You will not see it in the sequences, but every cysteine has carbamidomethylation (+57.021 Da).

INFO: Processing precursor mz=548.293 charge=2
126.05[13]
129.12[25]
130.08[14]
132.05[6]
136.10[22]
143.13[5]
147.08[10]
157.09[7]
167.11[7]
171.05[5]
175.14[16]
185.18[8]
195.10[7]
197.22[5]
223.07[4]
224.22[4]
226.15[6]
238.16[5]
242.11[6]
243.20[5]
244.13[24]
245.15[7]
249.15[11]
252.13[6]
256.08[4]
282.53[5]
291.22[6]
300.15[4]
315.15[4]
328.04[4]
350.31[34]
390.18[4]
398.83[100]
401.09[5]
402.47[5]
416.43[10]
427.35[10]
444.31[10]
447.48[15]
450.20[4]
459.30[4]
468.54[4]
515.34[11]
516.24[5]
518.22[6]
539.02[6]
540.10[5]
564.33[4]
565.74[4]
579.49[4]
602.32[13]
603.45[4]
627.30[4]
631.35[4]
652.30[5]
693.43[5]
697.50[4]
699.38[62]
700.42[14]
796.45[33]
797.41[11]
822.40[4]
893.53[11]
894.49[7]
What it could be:
  TTPPPSAPTAR 99%
Elemental formula: C47H78N14O16
Monoisotopic mass: 1094.5720 Da
Intensity explained: 56%
From protein: Rho GTPase-activating protein 21 (Arhgap21, A0A8I6GDA1)
Taxon: Rattus norvegicus
Measured neutral mass: 1094.571 Da
Order taken from the database: P8-R11
Explained peaks: 157.09 -> y1-H2O+ | 175.14 -> y1+ or a2+ | 185.18 -> b2-H2O+ | 249.15 -> y5-H2O++ | 300.15 -> b3+ | 350.31 -> y7++ | 398.83 -> y8++ | 427.35 -> y4-NH3+ | 444.31 -> y4+ | 447.48 -> y9++ | 515.34 -> y5+ | 602.32 -> y6+ | 603.45 -> y6+ M+1 | 652.30 -> b7+ | 699.38 -> y7+ | 700.42 -> y7+ M+1 | 796.45 -> y8+ | 797.41 -> y8+ M+1 | 893.53 -> y9+ | 894.49 -> y9+ M+1

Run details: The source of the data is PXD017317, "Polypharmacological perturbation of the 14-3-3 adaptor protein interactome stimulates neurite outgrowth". In terms of species, the sample is from Rattus norvegicus. Conditions of this sample: material: cortical neuron lysate; time: 7 days in vitro; extract: GST-14-3-3 epsilon pull-down. Protease for the digest: trypsin. Spectra from Orbitrap Fusion. The fragment scans are low resolution (about ±0.5 m/z).